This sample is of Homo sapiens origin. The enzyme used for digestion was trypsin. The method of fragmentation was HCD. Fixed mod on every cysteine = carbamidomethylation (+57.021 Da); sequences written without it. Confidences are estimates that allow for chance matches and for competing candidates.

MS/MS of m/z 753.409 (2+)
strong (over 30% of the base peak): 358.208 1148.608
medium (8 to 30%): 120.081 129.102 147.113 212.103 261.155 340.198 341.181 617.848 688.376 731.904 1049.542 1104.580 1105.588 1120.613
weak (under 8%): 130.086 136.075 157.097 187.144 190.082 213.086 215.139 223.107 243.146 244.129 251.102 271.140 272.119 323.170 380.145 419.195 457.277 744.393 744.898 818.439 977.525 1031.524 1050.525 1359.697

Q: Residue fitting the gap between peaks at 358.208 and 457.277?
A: Taking the difference yields 99.069, in agreement with valine (V), residue mass 99.068.

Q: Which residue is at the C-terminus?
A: K = lysine.

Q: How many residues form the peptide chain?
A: A total of 12 residues.

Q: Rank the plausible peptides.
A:
* [Carbamyl]-LDFLRPYTVPNK (99%)

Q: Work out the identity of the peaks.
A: 120.08: Imm-F, 129.10: a1, 130.09: y1-NH3, 136.08: Imm-Y, 147.11: y1, 157.10: b1, 212.10: int(PN), 243.15: y2-H2O, 244.13: a2, 261.16: y2, 340.20: y3-H2O, 341.18: y3-NH3, 358.21: y3, 419.20: b3, 457.28: y4, 617.85: y10++, 688.38: b5, 744.90: precursor-NH3++, 818.44: y7, 1031.52: b8-H2O, 1049.54: b8, 1120.61: a9, 1148.61: b9, 1359.70: b11

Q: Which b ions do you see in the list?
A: b1, b3, b5, b8, b9 and b11.

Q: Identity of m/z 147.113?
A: At m/z 147.113 the ion is y1, which denotes the last residue (K), charge 1+.

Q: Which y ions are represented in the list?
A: y1, y2, y3, y4, y7 and y10.